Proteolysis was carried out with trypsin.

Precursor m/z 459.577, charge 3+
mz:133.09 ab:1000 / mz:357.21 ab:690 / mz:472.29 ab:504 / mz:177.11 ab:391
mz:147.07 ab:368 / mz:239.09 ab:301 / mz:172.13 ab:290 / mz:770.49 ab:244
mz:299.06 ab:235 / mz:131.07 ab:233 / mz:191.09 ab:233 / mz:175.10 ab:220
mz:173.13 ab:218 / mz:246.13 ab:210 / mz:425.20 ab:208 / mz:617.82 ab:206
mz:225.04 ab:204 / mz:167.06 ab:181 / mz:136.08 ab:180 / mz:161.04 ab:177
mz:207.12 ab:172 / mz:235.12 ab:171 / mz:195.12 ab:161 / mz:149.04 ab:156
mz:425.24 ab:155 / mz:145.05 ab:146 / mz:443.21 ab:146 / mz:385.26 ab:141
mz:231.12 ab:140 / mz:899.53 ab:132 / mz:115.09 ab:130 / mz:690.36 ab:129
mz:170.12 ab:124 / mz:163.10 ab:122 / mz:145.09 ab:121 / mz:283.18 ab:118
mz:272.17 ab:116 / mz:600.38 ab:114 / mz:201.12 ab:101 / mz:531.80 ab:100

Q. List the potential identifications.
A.
  AAGDYEGLSKLPR [0.98]

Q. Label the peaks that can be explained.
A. a2 115.09; imm. Y 136.08; y2 272.17; y3 385.26; y9++ 531.80; y5 600.38; y11++ 617.82; y7 770.49; y8 899.53

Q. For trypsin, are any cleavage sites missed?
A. The sequence shows 1: after K10.

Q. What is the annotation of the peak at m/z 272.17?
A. The peak at m/z 272.17 is the ion y2, which here means the last 2 residues (PR), charge 1+.

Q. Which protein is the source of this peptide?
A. Small ribosomal subunit protein uS14 (rpsN, P66419), residues 29 to 41.

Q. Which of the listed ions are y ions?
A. y2, y3, y5, y7, y8, y9 and y11.